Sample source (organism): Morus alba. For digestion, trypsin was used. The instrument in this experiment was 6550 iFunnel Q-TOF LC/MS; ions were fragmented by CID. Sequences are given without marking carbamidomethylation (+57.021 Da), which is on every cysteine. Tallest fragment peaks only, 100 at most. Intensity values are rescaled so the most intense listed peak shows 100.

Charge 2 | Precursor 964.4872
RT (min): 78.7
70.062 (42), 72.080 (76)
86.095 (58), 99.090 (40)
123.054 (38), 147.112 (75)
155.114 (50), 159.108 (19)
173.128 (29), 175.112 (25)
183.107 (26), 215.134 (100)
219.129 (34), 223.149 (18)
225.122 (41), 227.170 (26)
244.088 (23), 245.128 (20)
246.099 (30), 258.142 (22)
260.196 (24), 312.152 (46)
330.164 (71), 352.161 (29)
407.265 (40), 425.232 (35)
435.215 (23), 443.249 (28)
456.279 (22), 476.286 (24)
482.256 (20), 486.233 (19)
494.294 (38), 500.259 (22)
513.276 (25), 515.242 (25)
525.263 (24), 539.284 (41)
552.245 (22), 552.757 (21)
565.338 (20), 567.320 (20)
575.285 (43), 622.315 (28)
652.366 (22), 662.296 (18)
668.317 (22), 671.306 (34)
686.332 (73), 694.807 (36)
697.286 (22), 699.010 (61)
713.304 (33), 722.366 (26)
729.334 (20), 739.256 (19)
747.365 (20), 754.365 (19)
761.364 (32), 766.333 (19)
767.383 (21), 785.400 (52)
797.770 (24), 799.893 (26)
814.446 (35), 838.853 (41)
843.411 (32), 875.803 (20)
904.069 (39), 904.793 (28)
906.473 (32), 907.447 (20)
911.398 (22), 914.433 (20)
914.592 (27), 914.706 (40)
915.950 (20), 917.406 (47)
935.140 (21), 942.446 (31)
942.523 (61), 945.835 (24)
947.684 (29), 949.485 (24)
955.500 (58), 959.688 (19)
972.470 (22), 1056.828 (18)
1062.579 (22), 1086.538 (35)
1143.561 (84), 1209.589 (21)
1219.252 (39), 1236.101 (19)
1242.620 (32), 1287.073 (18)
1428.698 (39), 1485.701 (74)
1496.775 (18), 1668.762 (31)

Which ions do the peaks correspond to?
147.112 y1+ +K; 260.196 y2+ +I; 407.265 y3+ +F; 494.294 y4+ +S; 565.338 y5+ +A; 652.366 y6+ +S; 1086.538 y10+; 1143.561 y11+ +G; 1242.620 y12+ +V; 1428.698 y14+ +GE; 1485.701 y15+ +G; 799.893 y16++ +L; 843.411 y17++ +S; 330.164 b3+ +ELS; 443.249 b4+ +L; 500.259 b5+ +G; 686.332 b7+ +GE; 785.400 b8+ +V; 1668.762 b17+; 476.286 y4-H2O+; 225.122 b2-H2O+; 312.152 b3-H2O+; 425.232 b4-H2O+; 482.256 b5-H2O+; 539.284 b6-H2O+; 668.317 b7-H2O+; 767.383 b8-H2O+; 215.134 a2+; 258.142 internal SLG; 72.080 immonium V; 86.095 immonium L/I

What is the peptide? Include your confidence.
ELSLGGEVGFDTASASFIK
How sure: very high, 99%

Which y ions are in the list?
y1, y2, y3, y4, y5, y6, y10, y11, y12, y14, y15, y16 and y17.